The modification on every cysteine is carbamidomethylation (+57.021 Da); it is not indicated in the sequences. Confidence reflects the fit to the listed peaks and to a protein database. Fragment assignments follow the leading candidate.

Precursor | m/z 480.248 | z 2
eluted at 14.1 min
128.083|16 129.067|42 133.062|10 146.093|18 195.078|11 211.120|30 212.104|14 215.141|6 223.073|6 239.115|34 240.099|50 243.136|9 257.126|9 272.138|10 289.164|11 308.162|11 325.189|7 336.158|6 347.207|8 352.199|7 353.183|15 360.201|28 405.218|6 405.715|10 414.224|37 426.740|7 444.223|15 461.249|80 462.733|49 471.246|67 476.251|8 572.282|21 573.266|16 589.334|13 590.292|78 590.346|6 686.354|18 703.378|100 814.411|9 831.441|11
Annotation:
y1 133.06
int(LE-CO) 215.14
b2-H2O 239.12
b2-NH3 240.10
int(LE) 243.14
b2 257.13
y2-NH3 272.14
y2 289.16
b3-H2O 352.20
b3-NH3 353.18
y3 360.20
b7-H2O 2+ 405.22
b7-NH3 2+ 405.72
b7 2+ 414.22
y4-NH3 444.22
y4 461.25
parent-H2O 2+ 471.25
y5-H2O 572.28
y5-NH3 573.27
y5 590.29
y6-NH3 686.35
y6 703.38
y7-NH3 814.41
y7 831.44
Proposed peptides:
- QQLETARN: 0.99
Calculated mass: 958.4832 Da
Share of listed intensity explained: 72%

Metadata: Digestion of the proteins employed trypsin. Recorded with HCD fragmentation (instrument: Orbitrap Exploris 480).